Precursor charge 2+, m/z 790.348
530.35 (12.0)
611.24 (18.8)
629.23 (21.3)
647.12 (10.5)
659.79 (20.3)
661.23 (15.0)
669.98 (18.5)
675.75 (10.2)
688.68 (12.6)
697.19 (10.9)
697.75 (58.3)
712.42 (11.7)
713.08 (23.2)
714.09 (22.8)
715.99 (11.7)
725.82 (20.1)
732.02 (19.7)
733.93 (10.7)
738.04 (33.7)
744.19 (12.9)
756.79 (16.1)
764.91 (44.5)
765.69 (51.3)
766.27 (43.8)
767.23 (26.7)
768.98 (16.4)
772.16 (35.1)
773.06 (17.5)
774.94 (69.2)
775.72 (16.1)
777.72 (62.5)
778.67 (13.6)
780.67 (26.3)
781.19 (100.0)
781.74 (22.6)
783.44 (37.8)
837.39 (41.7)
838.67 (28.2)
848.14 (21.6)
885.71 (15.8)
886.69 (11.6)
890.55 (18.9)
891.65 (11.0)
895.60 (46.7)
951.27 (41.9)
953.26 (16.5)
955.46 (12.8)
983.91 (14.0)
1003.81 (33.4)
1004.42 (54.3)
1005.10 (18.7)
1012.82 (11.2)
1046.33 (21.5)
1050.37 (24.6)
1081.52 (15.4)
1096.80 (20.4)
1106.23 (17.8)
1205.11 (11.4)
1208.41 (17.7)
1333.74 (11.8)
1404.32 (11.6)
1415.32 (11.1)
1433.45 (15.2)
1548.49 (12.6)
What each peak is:
b5	530.35
b6-18	611.24
b6	629.23
y12(2+)	697.75
p-18(2+)	781.19
y7	848.14
y8	951.27
y9	1050.37
y11	1208.41
b13	1433.45
Proposed peptide: GQWGTVCDDGWDIK
Reliability: 99%
Elemental formula: C69H98N18O23S; Share of listed intensity explained: 21%; Backbone bonds with an ion: 6 of 13; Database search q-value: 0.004; Neutral mass: 1578.681 Da; Order not shown by the fragments: G1-Q2, G4-T5, D8-I13

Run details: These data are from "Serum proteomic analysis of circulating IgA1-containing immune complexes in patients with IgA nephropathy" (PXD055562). The sample under study is from Homo sapiens. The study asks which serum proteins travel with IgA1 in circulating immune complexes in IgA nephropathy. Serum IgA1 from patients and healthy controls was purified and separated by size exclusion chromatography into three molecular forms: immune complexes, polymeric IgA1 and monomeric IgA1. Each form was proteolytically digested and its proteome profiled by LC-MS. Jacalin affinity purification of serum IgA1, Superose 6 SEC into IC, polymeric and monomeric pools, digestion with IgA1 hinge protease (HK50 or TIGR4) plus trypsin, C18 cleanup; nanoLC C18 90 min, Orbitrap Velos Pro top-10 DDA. Digest: trypsin. Tandem mass spectra were obtained on LTQ Orbitrap Velos. Expect fragment mass errors of up to 0.5 m/z.